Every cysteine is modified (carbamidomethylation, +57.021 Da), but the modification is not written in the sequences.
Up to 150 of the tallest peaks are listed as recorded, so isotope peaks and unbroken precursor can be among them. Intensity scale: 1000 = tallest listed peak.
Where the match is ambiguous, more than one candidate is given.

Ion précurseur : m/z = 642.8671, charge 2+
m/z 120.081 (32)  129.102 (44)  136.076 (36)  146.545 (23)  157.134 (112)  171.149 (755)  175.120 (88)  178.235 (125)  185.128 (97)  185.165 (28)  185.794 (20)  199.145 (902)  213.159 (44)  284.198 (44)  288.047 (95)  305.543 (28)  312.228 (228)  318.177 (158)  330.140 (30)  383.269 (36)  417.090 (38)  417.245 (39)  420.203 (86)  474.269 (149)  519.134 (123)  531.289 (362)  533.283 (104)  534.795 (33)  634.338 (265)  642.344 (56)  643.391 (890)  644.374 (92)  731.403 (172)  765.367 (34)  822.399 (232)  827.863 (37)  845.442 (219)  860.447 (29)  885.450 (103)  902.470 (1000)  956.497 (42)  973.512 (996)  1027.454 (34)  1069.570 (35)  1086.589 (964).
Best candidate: VVLAGNSLGGVGNK
Assignment confidence: confident
PTMs: none | Monoisotopic mass: 1283.7197 Da | Bond coverage: 9 of 13 | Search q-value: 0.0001 | Protein: Ran GTPase-activating protein 1 isoform X1 (LOC113491648, A0A7E5V8A8) | Measured neutral mass: 1283.720 Da
Peak annotations: 129.102: y1-H2O, 157.134: internal LA-CO, 171.149: a2, 185.128: internal LA, 185.165: internal VL-CO, 199.145: b2, 213.159: internal VL, 284.198: internal VLA, 312.228: b3, 318.177: y3, 330.140: internal AGNS, 383.269: b4, 417.245: y4, 474.269: y5, 531.289: y6, 534.795: y12-H2O++, 731.403: y8, 845.442: y9, 885.450: y10-NH3, 902.470: y10, 973.512: y11, 1069.570: y12-NH3, 1086.589: y12

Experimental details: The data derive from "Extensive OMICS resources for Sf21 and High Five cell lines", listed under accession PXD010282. Species listed for the study: Spodoptera frugiperda and Trichoplusia ni. Sample conditions: strain: High Five; material: cells; extract: tryptic peptides, high pH reversed-phase prefractionated; method: MaxQuant Andromeda peak list, HCD FTMS. For digestion, trypsin was used. Multiply charged fragments may be listed at their singly charged m/z, since the data were charge-deconvoluted.